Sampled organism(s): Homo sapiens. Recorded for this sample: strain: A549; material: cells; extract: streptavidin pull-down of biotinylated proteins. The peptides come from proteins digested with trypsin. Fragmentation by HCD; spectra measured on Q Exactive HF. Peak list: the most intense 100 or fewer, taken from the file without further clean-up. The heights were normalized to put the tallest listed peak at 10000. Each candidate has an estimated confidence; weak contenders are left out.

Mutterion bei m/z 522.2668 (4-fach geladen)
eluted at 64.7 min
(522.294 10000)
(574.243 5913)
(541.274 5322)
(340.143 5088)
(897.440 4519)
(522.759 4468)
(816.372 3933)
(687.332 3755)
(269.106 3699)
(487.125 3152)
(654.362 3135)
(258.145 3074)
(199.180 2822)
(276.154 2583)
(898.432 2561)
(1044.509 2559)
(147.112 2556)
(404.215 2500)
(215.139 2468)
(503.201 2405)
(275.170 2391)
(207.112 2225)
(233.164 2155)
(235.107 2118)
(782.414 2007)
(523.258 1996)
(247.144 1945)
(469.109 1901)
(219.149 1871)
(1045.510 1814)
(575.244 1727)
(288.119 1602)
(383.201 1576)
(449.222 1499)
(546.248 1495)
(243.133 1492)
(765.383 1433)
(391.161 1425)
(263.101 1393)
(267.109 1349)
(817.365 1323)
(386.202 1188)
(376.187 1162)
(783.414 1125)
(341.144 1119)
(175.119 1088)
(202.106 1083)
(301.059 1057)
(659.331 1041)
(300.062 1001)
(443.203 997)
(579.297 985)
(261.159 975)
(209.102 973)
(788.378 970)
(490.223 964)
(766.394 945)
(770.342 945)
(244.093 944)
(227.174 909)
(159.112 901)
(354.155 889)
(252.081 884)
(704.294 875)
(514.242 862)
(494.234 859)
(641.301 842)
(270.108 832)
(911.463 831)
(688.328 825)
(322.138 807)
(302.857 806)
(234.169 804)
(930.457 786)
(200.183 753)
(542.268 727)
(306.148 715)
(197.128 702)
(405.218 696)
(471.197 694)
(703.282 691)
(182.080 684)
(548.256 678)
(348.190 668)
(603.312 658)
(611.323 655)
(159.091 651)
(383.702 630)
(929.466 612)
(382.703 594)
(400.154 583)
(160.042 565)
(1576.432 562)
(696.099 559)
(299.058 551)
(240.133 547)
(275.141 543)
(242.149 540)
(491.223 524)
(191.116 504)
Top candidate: MHAYALELLFDQLHEGAK (99%)
Modifications: none
Molecular formula: C95H144N24O27S
Calculated mass: 2085.0353 Da
Backbone bonds with an ion: 15 of 17
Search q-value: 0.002
Precursor neutral mass: 2085.038 Da
Peptide ends: one end was not made by the enzyme
Order not shown by the fragments: M1-H2, G16-A17
What each peak is:
- y1, 147.112
- internal LL-CO, 199.180
- internal LL-CO isotope, 200.183
- internal AY-CO, 207.112
- internal HA, 209.102
- internal LE-CO, 215.139
- internal LL, 227.174
- internal LF-CO, 233.164
- internal LF-CO isotope, 234.169
- internal AY, 235.107
- internal QL, 242.149
- internal LE, 243.133
- internal DQ, 244.093
- y3-NH3, 258.145
- internal LF, 261.159
- internal FD, 263.101
- internal HE, 267.109
- b2, 269.106
- b2 isotope, 270.108
- y3, 275.170
- b3-H2O, 322.138
- b3, 340.143
- b3 isotope, 341.144
- internal YAL, 348.190
- internal LFD, 376.187
- y7-H2O++, 382.703
- y7-NH3++, 383.201
- y7-NH3++ isotope, 383.702
- y4-H2O, 386.202
- internal FDQ, 391.161
- y4, 404.215
- y4 isotope, 405.218
- internal HAYA, 443.203
- y8++, 449.222
- internal DQLH, 494.234
- b4, 503.201
- y9-NH3++, 514.242
- y5, 541.274
- a5, 546.248
- b5, 574.243
- b5 isotope, 575.244
- y10++, 579.297
- y6, 654.362
- a6, 659.331
- b6, 687.332
- y7-NH3, 765.383
- y7, 782.414
- y7 isotope, 783.414
- a7, 788.378
- b7, 816.372
- y8, 897.440
- b8, 929.466
- y9, 1044.509
- y9 isotope, 1045.510